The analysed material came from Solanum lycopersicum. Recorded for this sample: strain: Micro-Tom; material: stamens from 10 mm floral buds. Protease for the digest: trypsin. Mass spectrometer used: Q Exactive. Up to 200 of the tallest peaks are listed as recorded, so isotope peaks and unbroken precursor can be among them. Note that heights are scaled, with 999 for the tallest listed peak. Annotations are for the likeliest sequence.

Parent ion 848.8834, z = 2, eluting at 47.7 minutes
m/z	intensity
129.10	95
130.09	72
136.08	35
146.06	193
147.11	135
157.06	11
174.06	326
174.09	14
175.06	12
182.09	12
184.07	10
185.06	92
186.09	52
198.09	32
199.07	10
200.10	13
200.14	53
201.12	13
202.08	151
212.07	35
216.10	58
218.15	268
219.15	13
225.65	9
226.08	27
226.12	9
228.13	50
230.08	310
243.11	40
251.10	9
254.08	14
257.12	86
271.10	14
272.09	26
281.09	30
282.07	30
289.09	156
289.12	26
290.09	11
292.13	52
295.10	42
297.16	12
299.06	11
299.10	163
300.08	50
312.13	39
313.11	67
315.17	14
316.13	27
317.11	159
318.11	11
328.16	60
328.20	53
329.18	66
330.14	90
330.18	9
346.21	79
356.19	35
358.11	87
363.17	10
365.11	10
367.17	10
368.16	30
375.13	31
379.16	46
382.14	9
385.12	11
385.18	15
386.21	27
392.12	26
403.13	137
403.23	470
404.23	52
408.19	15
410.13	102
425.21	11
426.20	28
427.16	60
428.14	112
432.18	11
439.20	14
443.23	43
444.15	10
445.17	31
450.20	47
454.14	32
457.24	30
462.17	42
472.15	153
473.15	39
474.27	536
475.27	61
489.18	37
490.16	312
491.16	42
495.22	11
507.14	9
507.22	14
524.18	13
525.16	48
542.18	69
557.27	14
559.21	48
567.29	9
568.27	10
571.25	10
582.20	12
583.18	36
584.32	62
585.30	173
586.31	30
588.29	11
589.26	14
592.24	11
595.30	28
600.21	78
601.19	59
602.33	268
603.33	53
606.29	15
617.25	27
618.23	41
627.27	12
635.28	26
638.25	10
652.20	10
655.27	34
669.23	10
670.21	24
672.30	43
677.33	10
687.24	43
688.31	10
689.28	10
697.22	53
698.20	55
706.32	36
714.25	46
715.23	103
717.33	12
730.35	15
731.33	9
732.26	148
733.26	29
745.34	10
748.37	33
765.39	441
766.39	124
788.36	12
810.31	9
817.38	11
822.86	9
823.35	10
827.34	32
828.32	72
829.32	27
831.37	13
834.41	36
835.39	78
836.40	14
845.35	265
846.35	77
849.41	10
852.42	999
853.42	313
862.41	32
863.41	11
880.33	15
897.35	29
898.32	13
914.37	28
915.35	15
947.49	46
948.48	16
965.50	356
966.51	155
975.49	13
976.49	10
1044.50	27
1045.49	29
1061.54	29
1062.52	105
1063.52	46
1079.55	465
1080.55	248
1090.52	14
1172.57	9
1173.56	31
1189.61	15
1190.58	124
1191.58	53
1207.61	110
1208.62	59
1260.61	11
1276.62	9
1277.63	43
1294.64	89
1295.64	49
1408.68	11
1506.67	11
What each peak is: 147.11 y1+, 218.15 y2+, 346.21 y3+, 403.23 y4+, 474.27 y5+, 602.33 y6+, 765.39 y7+, 852.42 y8+, 965.50 y9+, 1079.55 y10+, 1207.61 y11+, 1294.64 y12+, 1408.68 y13+, 174.06 b1+, 289.09 b2+, 403.13 b3+, 490.16 b4+, 732.26 b6+, 845.35 b7+, 129.10 y1-H2O+, 130.09 y1-NH3+, 200.14 y2-H2O+, 201.12 y2-NH3+, 328.20 y3-H2O+, 329.18 y3-NH3+, 386.21 y4-NH3+, 457.24 y5-NH3+, 585.30 y6-NH3+, 748.37 y7-NH3+, 834.41 y8-H2O+, 835.39 y8-NH3+, 947.49 y9-H2O+, 1061.54 y10-H2O+, 1062.52 y10-NH3+, 1190.58 y11-NH3+, 595.30 y11-H2O++, 1276.62 y12-H2O+, 1506.67 y14-NH3+, 385.12 b3-H2O+, 472.15 b4-H2O+, 600.21 b5-H2O+, 601.19 b5-NH3+, 714.25 b6-H2O+, 715.23 b6-NH3+, 827.34 b7-H2O+, 828.32 b7-NH3+, 914.37 b8-H2O+, 915.35 b8-NH3+, 146.06 a1+, 375.13 a3+, 462.17 a4+, 174.09 internal-NS-CO, 184.07 internal-NS-H2O, 186.09 internal-GQ, 198.09 internal-SQ-H2O, 200.10 internal-QA, 202.08 internal-NS, 216.10 internal-SQ, 228.13 internal-NL, 230.08 internal-DN, 243.11 internal-QN, 251.10 internal-SY, 257.12 internal-QAG, 292.13 internal-YQ, 297.16 internal-NLS-H2O, 299.10 internal-DNS-H2O, 312.13 internal-NSQ-H2O, 315.17 internal-NLS, 317.11 internal-DNS, 328.16 internal-AGQA, 330.14 internal-NSQ, 356.19 internal-QNL, 363.17 internal-YQA, 379.16 internal-SYQ, 385.18 internal-QAGQ, 443.23 internal-SQNL, 445.17 internal-DNSQ, 450.20 internal-SYQA, 136.08 immonium Y, 175.06 b1+ isotope, 219.15 y2+ isotope, 290.09 b2+ isotope, 318.11 internal-DNS isotope, 404.23 y4+ isotope, 475.27 y5+ isotope, 491.16 b4+ isotope, 586.31 y6-NH3+ isotope, 603.33 y6+ isotope, 733.26 b6+ isotope, 766.39 y7+ isotope, 829.32 b7-NH3+ isotope, 836.40 y8-NH3+ isotope, 846.35 b7+ isotope, 853.42 y8+ isotope, 948.48 y9-H2O+ isotope, 966.51 y9+ isotope, 1063.52 y10-NH3+ isotope, 1080.55 y10+ isotope, 1191.58 y11-NH3+ isotope, 1208.62 y11+ isotope, 1295.64 y12+ isotope
Candidate: (ac)-MDNSQNLSYQAGQAK (confidence 99%)
Mods: acetylation on the N-terminus | Molecular formula: C69H109N21O27S | Share of listed intensity explained: 81% | Backbone bonds with an ion: 14 of 14 | Neutral mass: 1695.752 Da